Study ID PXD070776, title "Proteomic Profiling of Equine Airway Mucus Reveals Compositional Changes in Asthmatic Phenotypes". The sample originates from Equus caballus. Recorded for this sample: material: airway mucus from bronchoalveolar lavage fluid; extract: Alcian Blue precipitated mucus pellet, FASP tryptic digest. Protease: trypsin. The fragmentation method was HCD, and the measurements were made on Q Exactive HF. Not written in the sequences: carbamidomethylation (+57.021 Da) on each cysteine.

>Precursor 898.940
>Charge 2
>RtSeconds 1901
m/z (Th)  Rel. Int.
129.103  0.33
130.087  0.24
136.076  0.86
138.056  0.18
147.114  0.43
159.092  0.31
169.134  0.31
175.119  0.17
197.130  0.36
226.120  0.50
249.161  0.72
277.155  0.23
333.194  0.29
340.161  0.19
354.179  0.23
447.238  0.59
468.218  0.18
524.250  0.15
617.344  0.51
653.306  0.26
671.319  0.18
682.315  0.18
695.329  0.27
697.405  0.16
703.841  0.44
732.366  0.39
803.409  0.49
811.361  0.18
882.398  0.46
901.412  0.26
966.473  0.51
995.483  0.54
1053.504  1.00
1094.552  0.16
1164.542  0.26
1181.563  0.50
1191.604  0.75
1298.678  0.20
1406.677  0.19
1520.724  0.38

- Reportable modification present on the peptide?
  Modifications to report: none.

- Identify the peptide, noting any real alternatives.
  1. YLGGPQQSYADGINWK (very strong, 99%)

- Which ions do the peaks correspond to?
  m/z 147.114: y1
m/z 333.194: y2
m/z 447.238: y3
m/z 617.344: y5
m/z 732.366: y6
m/z 803.409: y7
m/z 966.473: y8
m/z 1053.504: y9
m/z 1181.563: y10
m/z 1406.677: y12
m/z 703.841: y12++
m/z 1520.724: y14
m/z 277.155: b2
m/z 129.103: y1-H2O
m/z 130.087: y1-NH3
m/z 1164.542: y10-NH3
m/z 695.329: y12-NH3++
m/z 249.161: a2
m/z 226.120: internal PQ
m/z 340.161: internal GGPQ
m/z 354.179: internal PQQ
m/z 136.076: immonium Y
m/z 159.092: immonium W

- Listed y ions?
  y1, y2, y3, y5, y6, y7, y8, y9, y10, y12 and y14.